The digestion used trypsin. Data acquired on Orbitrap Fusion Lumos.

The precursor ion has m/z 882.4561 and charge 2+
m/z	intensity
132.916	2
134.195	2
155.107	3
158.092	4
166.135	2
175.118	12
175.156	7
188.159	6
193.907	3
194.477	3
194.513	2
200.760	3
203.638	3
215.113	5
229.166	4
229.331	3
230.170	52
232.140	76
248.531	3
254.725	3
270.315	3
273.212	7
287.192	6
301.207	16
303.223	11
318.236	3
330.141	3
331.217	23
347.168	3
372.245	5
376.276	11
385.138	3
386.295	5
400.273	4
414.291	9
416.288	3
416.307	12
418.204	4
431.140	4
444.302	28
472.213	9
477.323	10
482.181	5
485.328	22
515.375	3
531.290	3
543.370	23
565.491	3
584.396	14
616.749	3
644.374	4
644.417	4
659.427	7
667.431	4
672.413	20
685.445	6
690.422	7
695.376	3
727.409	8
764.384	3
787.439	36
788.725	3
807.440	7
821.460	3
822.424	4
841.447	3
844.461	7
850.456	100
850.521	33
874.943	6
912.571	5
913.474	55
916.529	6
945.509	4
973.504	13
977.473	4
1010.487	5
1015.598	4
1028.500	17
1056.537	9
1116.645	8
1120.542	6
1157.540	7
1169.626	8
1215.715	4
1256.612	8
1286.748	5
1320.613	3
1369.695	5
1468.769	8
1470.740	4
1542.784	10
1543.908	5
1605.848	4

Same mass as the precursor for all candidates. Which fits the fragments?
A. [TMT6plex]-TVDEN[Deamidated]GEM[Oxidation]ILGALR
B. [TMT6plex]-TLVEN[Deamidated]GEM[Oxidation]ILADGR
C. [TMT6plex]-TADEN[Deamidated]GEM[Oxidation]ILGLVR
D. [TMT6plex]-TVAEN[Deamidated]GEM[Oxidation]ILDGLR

Which one? B, [TMT6plex]-TLVEN[Deamidated]GEM[Oxidation]ILADGR.

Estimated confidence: 99%
Annotated peaks: 175.118 -> y1, 232.140 -> y2, 347.168 -> y3, 418.204 -> y4, 531.290 -> y5, 644.374 -> y6, 977.473 -> y9, 1320.613 -> y12, 331.217 -> b1, 444.302 -> b2, 543.370 -> b3, 672.413 -> b4, 787.439 -> b5, 844.461 -> b6, 973.504 -> b7, 1120.542 -> b8, 158.092 -> y1-NH3, 215.113 -> y2-NH3, 330.141 -> y3-NH3, 727.409 -> y7-CH4SO, 913.474 -> y9-CH4SO, 1028.500 -> y10-CH4SO, 1157.540 -> y11-CH4SO, 1256.612 -> y12-CH4SO, 1369.695 -> y13-CH4SO, 1056.537 -> b8-CH4SO, 1169.626 -> b9-CH4SO, 1468.769 -> b12-CH4SO, 303.223 -> a1, 416.307 -> a2, 515.375 -> a3, 644.417 -> a4, 945.509 -> a7, 850.456 -> precursor-CH4SO 2+, 431.140 -> int EN[Deamidated]GE, 230.170 -> whole tag